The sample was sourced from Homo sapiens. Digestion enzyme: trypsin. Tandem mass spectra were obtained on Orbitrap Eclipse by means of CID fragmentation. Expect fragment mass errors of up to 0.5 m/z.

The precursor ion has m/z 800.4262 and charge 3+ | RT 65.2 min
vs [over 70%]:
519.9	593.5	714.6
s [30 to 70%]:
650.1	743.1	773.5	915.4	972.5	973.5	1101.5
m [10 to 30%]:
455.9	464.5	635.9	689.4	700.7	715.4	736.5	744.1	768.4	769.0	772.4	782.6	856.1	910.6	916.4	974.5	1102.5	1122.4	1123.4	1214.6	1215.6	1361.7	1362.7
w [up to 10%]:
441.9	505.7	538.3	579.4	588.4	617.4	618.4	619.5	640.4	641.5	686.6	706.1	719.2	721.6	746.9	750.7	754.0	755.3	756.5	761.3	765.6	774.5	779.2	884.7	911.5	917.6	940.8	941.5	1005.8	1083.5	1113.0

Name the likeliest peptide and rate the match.
(tmtpro)-GILGQHQFLEGPEGIENTR
P(correct): 99%

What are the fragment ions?
b6^2 = 455.9, b7^2 = 519.9, b3 = 588.4, b8^2 = 593.5, a4 = 617.4, b9^2 = 650.1, y6 = 689.4, b10^2 = 714.6, y13-H2O^2 = 736.5, b11^2 = 743.1, b5 = 773.5, b5+i = 774.5, b12-H2O^2 = 782.6, b13^2 = 856.1, b14^2 = 884.7, b6 = 910.6, b6+i = 911.5, y8 = 915.4, y8+i = 916.4, y9 = 972.5, y9+i = 973.5, b16^2 = 1005.8, y10 = 1101.5, y10+i = 1102.5, b18^2 = 1113.0, y11 = 1214.6, y11+i = 1215.6, y12 = 1361.7, y12+i = 1362.7

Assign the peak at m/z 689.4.
The ion y6 accounts for m/z 689.4: the last 6 residues (GIENTR), charge 1+.

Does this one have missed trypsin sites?
No.

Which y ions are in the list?
y6, y8, y9, y10, y11 and y12.